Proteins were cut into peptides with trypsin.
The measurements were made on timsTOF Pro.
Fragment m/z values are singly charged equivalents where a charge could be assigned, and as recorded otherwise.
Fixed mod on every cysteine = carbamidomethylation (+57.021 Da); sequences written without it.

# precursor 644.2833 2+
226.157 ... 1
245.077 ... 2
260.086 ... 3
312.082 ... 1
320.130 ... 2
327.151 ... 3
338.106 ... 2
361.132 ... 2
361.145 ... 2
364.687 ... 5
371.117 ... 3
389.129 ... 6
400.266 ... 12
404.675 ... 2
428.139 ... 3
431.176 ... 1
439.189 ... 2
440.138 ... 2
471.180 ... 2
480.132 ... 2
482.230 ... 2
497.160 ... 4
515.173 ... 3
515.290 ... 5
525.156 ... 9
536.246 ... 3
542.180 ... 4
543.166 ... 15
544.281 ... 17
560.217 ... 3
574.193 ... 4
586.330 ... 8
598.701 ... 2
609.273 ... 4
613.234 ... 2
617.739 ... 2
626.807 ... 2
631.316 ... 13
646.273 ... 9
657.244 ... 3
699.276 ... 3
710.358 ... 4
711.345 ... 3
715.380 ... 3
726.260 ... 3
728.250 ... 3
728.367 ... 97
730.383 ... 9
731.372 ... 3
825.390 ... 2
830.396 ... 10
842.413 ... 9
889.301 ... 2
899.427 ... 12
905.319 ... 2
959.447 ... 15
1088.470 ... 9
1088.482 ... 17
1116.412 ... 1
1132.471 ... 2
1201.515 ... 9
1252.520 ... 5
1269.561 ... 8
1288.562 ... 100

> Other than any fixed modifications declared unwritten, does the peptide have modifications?
Nope.

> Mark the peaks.
y5 = 544.281, y6 +S = 631.316, y7 +P = 728.367, y7^2 = 364.687, y8 +N = 842.413, y9 +G = 899.427, b3 +SDG = 260.086, b4 +E = 389.129, b7 +GNP = 657.244, y7-18 = 710.358, y7-17 = 711.345, y8-17 = 825.390, b4-18 = 371.117, b5-18 = 428.139, b6-18 = 542.180, b6-17 = 543.166, b8-18 = 726.260, a4 = 361.132

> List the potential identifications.
SDGEGNPSPSQGR
Conf.: very high

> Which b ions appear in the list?
b3, b4 and b7.

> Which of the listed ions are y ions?
y5, y6, y7, y8 and y9.

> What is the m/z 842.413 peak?
The peak at m/z 842.413 comes from y8, that is, the last 8 residues (NPSPSQGR), charge 1+.